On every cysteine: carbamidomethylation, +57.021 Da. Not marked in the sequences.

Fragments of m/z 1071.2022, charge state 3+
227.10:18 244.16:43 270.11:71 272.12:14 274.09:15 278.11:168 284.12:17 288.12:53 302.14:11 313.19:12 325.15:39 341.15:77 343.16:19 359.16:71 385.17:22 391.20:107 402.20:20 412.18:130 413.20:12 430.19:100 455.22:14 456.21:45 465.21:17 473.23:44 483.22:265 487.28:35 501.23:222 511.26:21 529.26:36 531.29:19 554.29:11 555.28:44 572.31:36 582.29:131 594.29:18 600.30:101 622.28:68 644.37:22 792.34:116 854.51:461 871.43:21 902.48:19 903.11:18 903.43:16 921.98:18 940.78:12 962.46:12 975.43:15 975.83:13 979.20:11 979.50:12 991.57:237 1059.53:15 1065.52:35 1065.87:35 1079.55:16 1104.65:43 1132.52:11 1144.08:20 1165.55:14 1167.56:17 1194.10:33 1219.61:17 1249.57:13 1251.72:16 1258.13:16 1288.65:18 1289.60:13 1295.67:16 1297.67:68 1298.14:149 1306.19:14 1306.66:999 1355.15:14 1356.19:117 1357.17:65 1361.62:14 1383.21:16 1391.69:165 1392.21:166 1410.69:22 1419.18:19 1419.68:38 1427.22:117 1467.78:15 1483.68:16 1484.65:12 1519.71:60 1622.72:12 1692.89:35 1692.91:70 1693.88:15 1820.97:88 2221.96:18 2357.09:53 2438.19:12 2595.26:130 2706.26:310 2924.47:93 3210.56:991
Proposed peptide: GTEAAAVPEVELSDQPENTFLHPIIQIDR, carrying a sodium ion in place of a proton (+21.982 Da) at an undetermined site, 0.90
Species: Homo sapiens
Fragment assignments:
mz,ion
227.10,int PE
270.11,b3-18
272.12,int EAA
284.12,int TEA-18
288.12,b3
302.14,int TEA
313.19,int AAAV
341.15,b4-18
343.16,int EAAA
359.16,b4
402.20,a5
412.18,b5-18
430.19,b5
473.23,a6
483.22,b6-18
487.28,y8-18(2+)
501.23,b6
531.29,y4
572.31,a7
582.29,b7-18
600.30,b7
644.37,y5
854.51,y7
902.48,y15-17(2+)
979.50,y16(2+)
991.57,y8
1065.52,precursor-17(3+)
1079.55,y18(2+)
1104.65,y9
1144.08,y19(2+)
1251.72,y10
1258.13,y21(2+)
1297.67,y22-18(2+)
1298.14,y22-17(2+)
1306.66,y22(2+)
1356.19,y23(2+)
1383.21,y24-17(2+)
1391.69,y24(2+)
1427.22,y25(2+)
1692.91,y14
1820.97,y15
2595.26,y22-17
2924.47,y26

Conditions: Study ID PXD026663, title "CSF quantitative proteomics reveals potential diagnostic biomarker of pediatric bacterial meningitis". Sample from Homo sapiens. The sample: material: cerebrospinal fluid. The protease here was trypsin. MS instrument: Q Exactive. Peaks come from MaxQuant's processed lists, in which most multiply charged fragments are given as 1+.